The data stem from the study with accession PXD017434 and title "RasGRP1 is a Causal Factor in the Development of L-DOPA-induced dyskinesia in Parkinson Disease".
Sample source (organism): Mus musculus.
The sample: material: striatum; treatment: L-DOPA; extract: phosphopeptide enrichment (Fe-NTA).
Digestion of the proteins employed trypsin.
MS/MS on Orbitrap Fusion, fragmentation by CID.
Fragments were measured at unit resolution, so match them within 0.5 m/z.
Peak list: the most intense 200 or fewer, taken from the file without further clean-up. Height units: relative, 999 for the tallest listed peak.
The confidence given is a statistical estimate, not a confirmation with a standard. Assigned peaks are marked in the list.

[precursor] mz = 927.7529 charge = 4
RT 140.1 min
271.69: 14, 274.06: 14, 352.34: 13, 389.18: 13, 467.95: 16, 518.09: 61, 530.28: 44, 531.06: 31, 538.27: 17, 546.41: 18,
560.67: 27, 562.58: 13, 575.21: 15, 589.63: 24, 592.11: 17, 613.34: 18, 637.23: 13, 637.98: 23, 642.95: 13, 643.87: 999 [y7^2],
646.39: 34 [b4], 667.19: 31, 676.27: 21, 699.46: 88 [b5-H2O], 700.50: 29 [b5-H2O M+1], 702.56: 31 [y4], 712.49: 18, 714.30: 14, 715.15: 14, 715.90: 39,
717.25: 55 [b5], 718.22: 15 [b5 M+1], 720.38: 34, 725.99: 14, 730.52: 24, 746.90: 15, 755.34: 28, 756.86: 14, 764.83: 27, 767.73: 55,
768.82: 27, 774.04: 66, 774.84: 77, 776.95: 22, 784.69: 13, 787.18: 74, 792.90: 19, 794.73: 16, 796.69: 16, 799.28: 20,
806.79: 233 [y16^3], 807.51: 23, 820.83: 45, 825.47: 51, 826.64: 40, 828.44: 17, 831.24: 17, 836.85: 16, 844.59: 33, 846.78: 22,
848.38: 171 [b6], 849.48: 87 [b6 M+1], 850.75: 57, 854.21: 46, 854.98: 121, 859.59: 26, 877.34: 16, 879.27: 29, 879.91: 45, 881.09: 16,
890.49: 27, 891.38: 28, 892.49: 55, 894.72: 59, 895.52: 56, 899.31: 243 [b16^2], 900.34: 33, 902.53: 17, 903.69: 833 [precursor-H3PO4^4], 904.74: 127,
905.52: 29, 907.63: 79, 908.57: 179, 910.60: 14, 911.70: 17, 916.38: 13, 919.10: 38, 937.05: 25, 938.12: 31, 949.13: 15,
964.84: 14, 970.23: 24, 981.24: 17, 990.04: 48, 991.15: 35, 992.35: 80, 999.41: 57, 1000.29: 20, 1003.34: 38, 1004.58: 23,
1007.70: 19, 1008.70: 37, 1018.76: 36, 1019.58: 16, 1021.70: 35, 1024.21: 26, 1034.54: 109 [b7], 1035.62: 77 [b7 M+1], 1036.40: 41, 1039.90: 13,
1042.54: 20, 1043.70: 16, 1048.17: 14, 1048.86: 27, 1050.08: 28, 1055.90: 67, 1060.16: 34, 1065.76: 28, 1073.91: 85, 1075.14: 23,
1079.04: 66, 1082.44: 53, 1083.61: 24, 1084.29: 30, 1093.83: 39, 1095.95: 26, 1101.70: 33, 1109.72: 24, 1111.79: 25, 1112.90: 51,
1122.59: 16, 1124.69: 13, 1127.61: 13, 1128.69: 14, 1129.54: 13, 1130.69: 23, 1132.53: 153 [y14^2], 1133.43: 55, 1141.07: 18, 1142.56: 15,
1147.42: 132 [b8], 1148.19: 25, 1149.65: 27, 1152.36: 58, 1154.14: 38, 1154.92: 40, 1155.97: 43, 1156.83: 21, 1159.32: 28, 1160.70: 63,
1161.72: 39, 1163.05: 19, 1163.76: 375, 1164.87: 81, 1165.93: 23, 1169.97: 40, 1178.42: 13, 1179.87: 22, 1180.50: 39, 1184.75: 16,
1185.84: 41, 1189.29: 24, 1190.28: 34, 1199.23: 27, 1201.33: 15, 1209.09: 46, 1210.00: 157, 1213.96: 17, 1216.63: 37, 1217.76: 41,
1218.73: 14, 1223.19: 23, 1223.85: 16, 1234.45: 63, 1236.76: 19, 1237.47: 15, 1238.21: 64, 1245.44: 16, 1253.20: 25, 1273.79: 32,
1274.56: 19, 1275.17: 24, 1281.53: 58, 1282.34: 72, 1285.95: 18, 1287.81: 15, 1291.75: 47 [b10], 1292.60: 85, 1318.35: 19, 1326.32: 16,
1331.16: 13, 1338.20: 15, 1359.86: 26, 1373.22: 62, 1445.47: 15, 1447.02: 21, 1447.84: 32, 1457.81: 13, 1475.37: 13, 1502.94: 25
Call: [TMT6plex]-GEETAMWISGPGPAPSK[TMT6plex]ST[Phospho]PEK[TMT6plex]LNVK[TMT6plex] (confidence 45%) or [TMT6plex]-GEETAMWISGPGPAPSK[TMT6plex]S[Phospho]TPEK[TMT6plex]LNVK[TMT6plex] (confidence 25%) or [TMT6plex]-GEETAMWISGPGPAPS[Phospho]K[TMT6plex]STPEK[TMT6plex]LNVK[TMT6plex] (confidence 25%)
Observed mass: 3706.982 Da